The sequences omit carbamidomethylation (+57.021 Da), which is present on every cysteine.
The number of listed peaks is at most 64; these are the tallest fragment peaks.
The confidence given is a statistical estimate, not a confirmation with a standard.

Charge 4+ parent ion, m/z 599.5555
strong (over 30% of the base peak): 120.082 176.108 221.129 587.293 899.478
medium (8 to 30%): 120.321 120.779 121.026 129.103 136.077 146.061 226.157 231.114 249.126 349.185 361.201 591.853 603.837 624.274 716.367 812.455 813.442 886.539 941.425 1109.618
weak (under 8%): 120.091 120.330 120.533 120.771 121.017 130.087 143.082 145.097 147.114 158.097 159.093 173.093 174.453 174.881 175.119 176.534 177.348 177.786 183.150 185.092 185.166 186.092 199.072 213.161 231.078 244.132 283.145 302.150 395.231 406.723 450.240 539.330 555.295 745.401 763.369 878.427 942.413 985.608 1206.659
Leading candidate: FTAATLEHGM(ox)NPPISPKPEWR (strong)
Modifications: oxidation on M10
Molecular formula: C108H163N29O31S
Calculated monoisotopic mass: 2394.1791 Da
Error: +5.8 ppm
Intensity explained: 52%
Cleavages seen: 8 of 20
Residues whose order the peaks leave open: F1-T2, A3-N11, P13-I14, P16-K17, P18-E19
Explained peaks: 175.119 is y1 +R | 361.201 is y2 +W | 587.293 is y4 +PE | 812.455 is y6 +PK | 406.723 is y6^2 | 899.478 is y7 +S | 450.240 is y7^2 | 1109.618 is y9 +PI | 1206.659 is y10 +P | 603.837 is y10^2 | 716.367 is y19^3 | 249.126 is b2 +FT | 231.114 is b2-H2O | 302.150 is b3-H2O | 221.129 is a2 | 143.082 is internal AA | 145.097 is internal TA-CO | 173.093 is internal TA | 185.092 is internal SP | 226.157 is internal PK | 244.132 is internal TAA | 395.231 is internal PPIS | 120.082 is imm. F | 159.093 is imm. W

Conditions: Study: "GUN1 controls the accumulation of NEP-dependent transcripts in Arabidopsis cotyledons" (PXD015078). The sample comes from Arabidopsis thaliana. Soluble protein extracts from 6-day-old seedlings grown on plates with or without the plastid translation inhibitor lincomycin were analysed by DDA proteomics to find chloroplast transit peptide fragments. Wild type and gun1 mutants were compared; the runs here are wild type (Col-0) only. Sample details: strain: Col-0; genotype: wild type; material: seedlings (cotyledons); treatment: lincomycin; time: 6 days after sowing; extract: soluble protein fraction. The peptides result from digestion with trypsin. Instrument | Q Exactive.